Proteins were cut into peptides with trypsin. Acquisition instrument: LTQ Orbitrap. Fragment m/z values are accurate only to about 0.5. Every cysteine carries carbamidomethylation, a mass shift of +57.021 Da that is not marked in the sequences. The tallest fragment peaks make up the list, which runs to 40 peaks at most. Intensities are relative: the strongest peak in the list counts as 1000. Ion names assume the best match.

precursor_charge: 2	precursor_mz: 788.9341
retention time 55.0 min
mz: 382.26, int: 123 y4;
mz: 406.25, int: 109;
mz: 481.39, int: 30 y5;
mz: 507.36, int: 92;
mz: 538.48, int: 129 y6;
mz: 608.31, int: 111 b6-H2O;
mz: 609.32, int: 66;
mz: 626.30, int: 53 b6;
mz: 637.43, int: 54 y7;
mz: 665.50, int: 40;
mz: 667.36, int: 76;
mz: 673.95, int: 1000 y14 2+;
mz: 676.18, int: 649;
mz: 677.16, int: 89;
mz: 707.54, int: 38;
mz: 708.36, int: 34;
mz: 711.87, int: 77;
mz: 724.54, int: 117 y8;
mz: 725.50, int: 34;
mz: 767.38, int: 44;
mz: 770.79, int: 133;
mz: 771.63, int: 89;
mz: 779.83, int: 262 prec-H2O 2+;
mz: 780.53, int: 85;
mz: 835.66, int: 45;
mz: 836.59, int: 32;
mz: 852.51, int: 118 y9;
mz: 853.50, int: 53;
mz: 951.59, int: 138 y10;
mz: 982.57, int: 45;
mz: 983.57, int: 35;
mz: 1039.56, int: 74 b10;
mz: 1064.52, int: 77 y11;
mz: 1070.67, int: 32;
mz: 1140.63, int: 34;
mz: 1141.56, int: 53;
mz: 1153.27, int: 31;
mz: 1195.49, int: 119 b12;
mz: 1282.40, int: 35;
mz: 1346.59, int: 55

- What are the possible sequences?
  1) VMPNAIVQSVGVSGGR[+6.0201], probability 0.99